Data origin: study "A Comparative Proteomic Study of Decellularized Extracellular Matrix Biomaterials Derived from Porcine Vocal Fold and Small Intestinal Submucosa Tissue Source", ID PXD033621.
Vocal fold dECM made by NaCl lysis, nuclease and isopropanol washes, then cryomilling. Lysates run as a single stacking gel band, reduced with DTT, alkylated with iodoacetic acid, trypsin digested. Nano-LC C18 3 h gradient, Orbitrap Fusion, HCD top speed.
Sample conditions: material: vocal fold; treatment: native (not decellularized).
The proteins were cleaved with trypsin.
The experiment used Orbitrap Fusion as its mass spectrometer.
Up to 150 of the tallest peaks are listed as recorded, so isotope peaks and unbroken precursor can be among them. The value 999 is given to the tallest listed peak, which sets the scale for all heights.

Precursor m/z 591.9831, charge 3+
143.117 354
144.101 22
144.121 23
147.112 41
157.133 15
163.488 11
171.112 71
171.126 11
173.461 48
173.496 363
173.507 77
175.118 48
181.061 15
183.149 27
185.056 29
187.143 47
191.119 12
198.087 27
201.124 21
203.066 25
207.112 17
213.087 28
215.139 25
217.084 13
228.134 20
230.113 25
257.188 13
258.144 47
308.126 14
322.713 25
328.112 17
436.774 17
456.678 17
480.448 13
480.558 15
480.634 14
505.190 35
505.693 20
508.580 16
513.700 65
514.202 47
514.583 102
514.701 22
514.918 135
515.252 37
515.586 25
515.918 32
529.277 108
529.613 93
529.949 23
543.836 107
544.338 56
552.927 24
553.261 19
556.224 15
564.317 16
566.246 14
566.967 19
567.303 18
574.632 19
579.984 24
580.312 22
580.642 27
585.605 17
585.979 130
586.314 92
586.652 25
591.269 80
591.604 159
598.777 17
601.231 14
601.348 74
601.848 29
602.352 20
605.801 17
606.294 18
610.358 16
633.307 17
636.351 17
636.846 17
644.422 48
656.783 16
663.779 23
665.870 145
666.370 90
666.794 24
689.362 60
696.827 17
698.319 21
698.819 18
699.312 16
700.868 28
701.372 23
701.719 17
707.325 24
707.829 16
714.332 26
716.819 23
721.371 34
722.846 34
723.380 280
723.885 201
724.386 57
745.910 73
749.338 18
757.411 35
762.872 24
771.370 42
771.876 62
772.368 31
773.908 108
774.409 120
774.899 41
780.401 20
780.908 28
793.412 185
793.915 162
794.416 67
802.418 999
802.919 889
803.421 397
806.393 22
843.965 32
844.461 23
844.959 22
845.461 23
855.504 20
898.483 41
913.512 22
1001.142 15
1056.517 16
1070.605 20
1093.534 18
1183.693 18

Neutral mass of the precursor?
M = (m/z − 1.00728) × 3 = 1772.927 Da.

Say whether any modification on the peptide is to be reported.
The answer is no.

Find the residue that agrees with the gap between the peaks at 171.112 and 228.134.
The peaks are 57.022 apart, matching glycine (G) with residue mass 57.021.

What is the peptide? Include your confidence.
GLGTDEDTIIDIVTRR (confidence 99%)

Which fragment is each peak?
143.117 (a(2)), 144.121 (a(2) 13C), 171.112 (b(2)), 175.118 (y(1)), 187.143 (int. TI-CO), 201.124 (int. VT), 215.139 (int. TI), 228.134 (b(3)), 322.713 (y(5)^2), 436.774 (y(7)^2), 543.836 (y(9)^2), 544.338 (y(9)^2 13C), 585.979 (precursor-H2O^3), 586.314 (precursor-H2O^3 13C), 586.652 (precursor-H2O^3 13C2), 601.348 (y(10)^2), 601.848 (y(10)^2 13C), 602.352 (y(10)^2 13C2), 644.422 (y(5)), 665.870 (y(11)^2), 666.370 (y(11)^2 13C), 723.380 (y(12)^2), 723.885 (y(12)^2 13C), 724.386 (y(12)^2 13C2), 773.908 (y(13)^2), 774.409 (y(13)^2 13C), 793.412 (y(14)-H2O^2), 793.915 (y(14)-H2O^2 13C), 794.416 (y(14)-H2O^2 13C2), 802.418 (y(14)^2), 802.919 (y(14)^2 13C), 803.421 (y(14)^2 13C2), 855.504 (y(7)-NH3), 1183.693 (y(10)-H2O)

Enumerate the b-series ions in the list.
b2 and b3.

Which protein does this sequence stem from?
Annexin (A0A8D1TFV6), residues 378 to 393 (other genes whose proteins hold it: 38).

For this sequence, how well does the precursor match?
Against the calculated m/z of 591.9829, the error is +0.4 ppm.